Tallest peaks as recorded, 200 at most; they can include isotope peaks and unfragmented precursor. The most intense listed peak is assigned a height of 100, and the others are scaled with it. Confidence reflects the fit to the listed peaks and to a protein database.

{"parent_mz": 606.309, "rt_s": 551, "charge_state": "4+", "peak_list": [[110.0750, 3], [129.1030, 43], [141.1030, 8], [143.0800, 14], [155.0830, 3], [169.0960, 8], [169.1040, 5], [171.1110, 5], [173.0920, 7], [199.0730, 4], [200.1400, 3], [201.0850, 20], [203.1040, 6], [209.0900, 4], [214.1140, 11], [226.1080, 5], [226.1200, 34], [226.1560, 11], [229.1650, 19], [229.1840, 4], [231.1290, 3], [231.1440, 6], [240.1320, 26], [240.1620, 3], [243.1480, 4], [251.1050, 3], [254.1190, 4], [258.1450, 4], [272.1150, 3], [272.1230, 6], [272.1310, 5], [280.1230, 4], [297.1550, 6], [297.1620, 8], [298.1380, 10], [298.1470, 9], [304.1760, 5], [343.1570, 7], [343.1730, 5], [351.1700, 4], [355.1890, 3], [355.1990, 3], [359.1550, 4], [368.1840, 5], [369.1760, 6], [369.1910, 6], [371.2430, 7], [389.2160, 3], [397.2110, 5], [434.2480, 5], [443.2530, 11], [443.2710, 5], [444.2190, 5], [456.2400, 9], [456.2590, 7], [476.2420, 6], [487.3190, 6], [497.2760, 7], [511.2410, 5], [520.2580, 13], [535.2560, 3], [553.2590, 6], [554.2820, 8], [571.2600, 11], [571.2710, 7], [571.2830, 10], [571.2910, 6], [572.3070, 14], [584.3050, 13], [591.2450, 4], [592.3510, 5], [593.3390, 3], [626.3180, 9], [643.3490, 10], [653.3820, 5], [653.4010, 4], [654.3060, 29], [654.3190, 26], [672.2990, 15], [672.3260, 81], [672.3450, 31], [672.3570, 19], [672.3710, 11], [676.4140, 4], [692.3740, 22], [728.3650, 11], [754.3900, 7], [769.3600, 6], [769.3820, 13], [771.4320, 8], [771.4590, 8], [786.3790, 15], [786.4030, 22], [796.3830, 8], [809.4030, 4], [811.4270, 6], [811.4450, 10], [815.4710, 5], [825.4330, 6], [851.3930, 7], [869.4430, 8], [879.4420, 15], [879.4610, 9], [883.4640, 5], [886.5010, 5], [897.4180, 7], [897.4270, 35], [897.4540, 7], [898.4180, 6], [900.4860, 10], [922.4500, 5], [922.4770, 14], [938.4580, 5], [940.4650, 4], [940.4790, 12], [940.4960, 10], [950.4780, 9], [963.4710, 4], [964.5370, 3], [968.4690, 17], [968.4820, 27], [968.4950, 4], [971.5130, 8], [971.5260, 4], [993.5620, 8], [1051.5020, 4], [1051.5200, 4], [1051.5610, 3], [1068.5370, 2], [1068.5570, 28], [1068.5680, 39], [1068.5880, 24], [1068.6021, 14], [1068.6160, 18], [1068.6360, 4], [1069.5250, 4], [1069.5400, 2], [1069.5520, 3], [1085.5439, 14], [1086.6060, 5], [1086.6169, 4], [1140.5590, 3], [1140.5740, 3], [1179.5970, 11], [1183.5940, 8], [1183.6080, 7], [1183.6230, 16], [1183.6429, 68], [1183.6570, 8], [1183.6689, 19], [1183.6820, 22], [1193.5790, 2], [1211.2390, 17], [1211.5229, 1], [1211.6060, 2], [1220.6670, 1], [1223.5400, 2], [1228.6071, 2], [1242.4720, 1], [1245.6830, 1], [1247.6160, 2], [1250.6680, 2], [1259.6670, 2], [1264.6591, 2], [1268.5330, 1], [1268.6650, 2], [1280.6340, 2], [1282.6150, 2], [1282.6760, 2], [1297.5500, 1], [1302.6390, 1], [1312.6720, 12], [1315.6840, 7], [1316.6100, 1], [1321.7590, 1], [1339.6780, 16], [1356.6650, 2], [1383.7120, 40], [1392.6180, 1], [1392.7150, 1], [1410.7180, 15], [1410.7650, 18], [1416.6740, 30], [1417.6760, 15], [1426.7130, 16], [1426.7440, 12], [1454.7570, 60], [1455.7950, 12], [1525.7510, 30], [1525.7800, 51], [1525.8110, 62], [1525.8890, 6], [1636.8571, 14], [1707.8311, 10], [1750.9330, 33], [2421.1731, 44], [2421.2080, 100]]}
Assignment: TPKESEPQAAAEPAEAKEGKEKP
Estimated confidence: probable, 90%
Modifications: none
Formula: C103H168N28O39
Intensity explained: 26%
Bond coverage: 11 of 22
Protein match: Brain acid soluble protein 1 (BASP1, P80723)
Position in protein: 36-58
Measured neutral mass: 2421.207 Da
Order not fixed by the main ion series: T1-E4, P13-E15, K17-P23
What each peak is: 171.1110: a2 | 226.1560: y2-18 | 272.1230: internal AAE | 297.1550: internal PQA | 298.1380: internal AEP | 355.1990: y3-18 | 369.1760: internal AAEP | 456.2400: b4 | 497.2760: internal PAEAK | 520.2580: b10^2 | 571.2710: internal PKESE | 584.3050: y17^3 | 626.3180: internal PAEAKE | 654.3060: b6-18 | 672.3260: b6 | 754.3900: y15-18^2 | 769.3820: b7 | 815.4710: y7 | 869.4430: a8 | 886.5010: y8 | 897.4270: b8 | 940.4790: y18^2 | 968.4690: b9 | 1068.5680: y10-18 | 1069.5400: y10-17 | 1183.6230: y11 | 1211.6060: precursor^2 | 1312.6720: y12 | 1383.7120: y13 | 1454.7570: y14 | 1525.7800: y15 | 1750.9330: y17

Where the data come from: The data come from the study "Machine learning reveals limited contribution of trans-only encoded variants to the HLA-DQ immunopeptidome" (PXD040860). Species of origin: Homo sapiens. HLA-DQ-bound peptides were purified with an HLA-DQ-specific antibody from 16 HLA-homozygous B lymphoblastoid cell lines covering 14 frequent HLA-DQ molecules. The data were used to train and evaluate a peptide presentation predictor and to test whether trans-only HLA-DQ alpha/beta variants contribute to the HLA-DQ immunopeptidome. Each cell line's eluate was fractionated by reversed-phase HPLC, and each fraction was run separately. Conditions of this sample: run type: fraction series; strain: IHW09090; material: HLA-homozygous B lymphoblastoid cells; medium: RPMI with 15% fetal bovine serum and sodium pyruvate; extract: HLA-DQ-bound peptides (SPVL3 antibody affinity eluate); fraction: RP-HPLC fraction 16. Digestion: none; peptides measured without protease treatment. Spectra from TripleTOF 5600.